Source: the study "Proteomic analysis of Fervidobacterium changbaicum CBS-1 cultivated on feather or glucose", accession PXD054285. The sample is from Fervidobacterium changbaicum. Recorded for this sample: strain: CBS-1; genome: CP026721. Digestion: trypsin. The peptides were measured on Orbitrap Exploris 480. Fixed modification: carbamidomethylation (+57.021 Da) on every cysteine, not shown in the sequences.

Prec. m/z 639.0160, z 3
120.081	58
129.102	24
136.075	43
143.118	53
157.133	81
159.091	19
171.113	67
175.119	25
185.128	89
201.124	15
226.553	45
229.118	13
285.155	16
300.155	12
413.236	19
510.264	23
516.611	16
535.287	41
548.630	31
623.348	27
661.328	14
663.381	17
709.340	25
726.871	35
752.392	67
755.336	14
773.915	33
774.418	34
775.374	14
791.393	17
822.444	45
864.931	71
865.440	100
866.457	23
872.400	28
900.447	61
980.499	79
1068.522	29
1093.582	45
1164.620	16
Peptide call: GITPPTSWADLIKPQYK
Certainty: 90%
Theoretical neutral mass: 1914.0251 Da
Error: +0.6 ppm
Share of listed intensity explained: 30%
Bonds covered: 5 of 16
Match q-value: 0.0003
Protein match: Iron ABC transporter substrate-binding protein (CBS1_07580, A0ABX5QUD5)
Position in protein: 120-136
Organism: Fervidobacterium changbaicum
Cleavage: one end was not made by the enzyme
Marked peaks: 171.113 [b2], 143.118 [a2], 822.444 [y14^2], 136.075 [Y immonium], 535.287 [y4], 774.418 [y13^2 iso1], 773.915 [y13^2], 548.630 [y14^3], 129.102 [y1-H2O], 413.236 [int(ADLI)], 159.091 [W immonium], 663.381 [y5], 300.155 [int(ADL)]